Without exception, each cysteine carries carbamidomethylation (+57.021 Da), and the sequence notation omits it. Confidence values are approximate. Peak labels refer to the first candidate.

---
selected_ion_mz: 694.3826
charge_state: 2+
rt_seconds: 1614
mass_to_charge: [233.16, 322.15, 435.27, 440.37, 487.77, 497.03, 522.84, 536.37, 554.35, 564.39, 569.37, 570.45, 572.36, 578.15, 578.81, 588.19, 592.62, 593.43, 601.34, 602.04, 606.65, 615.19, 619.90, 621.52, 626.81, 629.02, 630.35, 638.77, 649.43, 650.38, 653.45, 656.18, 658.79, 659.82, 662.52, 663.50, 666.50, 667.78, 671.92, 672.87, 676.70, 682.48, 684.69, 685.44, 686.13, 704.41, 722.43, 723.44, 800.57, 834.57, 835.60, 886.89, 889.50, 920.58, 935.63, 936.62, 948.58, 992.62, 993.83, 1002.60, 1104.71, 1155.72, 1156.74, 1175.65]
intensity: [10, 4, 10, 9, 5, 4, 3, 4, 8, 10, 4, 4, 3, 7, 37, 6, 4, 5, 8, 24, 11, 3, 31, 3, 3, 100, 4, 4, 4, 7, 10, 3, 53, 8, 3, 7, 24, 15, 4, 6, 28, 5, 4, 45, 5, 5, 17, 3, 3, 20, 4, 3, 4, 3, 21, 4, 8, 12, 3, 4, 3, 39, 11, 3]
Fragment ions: 233.16 [y2 +TL], 554.35 [y5 +TGY], 722.43 [y7 +PA], 948.58 [y9 +PE], 1104.71 [y10 +R], 1175.65 [y11 +A], 440.37 [b4], 666.50 [b6 +PE], 834.57 [b8 +PA], 935.63 [b9 +T], 992.62 [b10 +G], 1155.72 [b11 +Y], 578.81 [b11++], 435.27 [y4-H2O], 536.37 [y5-H2O], 704.41 [y7-H2O], 649.43 [b6-NH3], 619.90 [b12-H2O++], 629.02 [b12++ or y12-H2O++], 685.44 [prec-H2O++], 723.44 [y7 iso1], 835.60 [b8 iso1], 936.62 [b9 iso1], 1156.74 [b11 iso1]
Best match: LVARPEPATGYTL
Match probability: 0.99
Mods: none
Elemental formula: C63H102N16O19
Theoretical neutral mass: 1386.7507 Da
Precursor error: -0.0 ppm
Bond coverage: 8 of 12
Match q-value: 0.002
Source protein: Fascin (FSCN1, Q16658)
Termini: one end was not made by the enzyme
Order not fixed by the main ion series: L1-V2, P5-E6, P7-A8, T12-L13

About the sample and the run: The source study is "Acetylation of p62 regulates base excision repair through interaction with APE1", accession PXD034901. Species: Homo sapiens. Conditions of this sample: material: cells; genotype: Flag-p62 K264Q (acetylation-mimic) expression; treatment: pull-down bait Flag-p62-K264Q; extract: Flag-M2 affinity purification. Cleavage enzyme: trypsin. The instrument in this experiment was LTQ Orbitrap Elite; ions were fragmented by CID. Fragment masses are of low resolution, good to about 0.5 m/z.